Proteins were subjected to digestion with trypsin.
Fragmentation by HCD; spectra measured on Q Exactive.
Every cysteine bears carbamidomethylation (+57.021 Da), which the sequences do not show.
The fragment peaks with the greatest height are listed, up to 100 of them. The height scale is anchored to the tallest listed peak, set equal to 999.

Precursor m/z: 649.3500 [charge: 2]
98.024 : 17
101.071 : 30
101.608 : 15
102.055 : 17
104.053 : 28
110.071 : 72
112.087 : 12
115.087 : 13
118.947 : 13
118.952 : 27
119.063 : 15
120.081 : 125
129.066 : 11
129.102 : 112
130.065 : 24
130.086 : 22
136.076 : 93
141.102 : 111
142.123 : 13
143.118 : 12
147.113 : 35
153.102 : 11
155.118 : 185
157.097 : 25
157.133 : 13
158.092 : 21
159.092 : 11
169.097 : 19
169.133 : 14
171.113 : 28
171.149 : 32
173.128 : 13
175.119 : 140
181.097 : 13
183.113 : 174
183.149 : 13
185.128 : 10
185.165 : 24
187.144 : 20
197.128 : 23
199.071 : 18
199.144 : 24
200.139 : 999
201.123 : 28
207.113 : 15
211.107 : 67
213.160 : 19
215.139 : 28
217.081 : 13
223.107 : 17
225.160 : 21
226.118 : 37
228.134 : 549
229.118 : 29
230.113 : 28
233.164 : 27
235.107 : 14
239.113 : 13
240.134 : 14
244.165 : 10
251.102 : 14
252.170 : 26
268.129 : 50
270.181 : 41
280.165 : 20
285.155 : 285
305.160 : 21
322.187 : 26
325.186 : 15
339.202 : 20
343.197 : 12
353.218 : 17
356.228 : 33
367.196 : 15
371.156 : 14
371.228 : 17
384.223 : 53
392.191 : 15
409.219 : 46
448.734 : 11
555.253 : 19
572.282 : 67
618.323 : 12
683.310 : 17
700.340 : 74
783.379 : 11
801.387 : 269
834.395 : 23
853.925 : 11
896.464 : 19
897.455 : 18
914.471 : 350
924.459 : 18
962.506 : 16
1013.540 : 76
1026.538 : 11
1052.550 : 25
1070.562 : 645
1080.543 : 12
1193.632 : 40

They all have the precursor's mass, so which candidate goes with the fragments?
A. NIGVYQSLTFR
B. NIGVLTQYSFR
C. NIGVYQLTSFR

Option B, NIGVLTQYSFR.

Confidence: 99%
Peak assignments:
* 175.119 = y1
* 322.187 = y2
* 409.219 = y3
* 572.282 = y4
* 700.340 = y5
* 801.387 = y6
* 914.471 = y7
* 1013.540 = y8
* 1070.562 = y9
* 228.134 = b2
* 285.155 = b3
* 384.223 = b4
* 158.092 = y1-17
* 305.160 = y2-17
* 392.191 = y3-17
* 555.253 = y4-17
* 683.310 = y5-17
* 783.379 = y6-18
* 896.464 = y7-18
* 448.734 = y7-18(2+)
* 1052.550 = y9-18
* 211.107 = b2-17
* 268.129 = b3-17
* 367.196 = b4-17
* 200.139 = a2
* 356.228 = a4
* 129.102 = int(GV-28)
* 143.118 = int(IG-28)
* 157.097 = int(GV)
* 171.113 = int(IG)
* 185.165 = int(VL-28)
* 187.144 = int(LT-28)
* 197.128 = int(LT-18)
* 207.113 = int(SF-28)
* 213.160 = int(VL)
* 215.139 = int(LT)
* 223.107 = int(YS-28)
* 230.113 = int(TQ)
* 235.107 = int(SF)
* 251.102 = int(YS)
* 270.181 = int(IGV)
* 325.186 = int(LTQ-18)
* 343.197 = int(LTQ)
* 371.228 = int(GVLT)
* 101.071 = Q immonium
* 112.087 = R-17 immonium
* 120.081 = F immonium
* 136.076 = Y immonium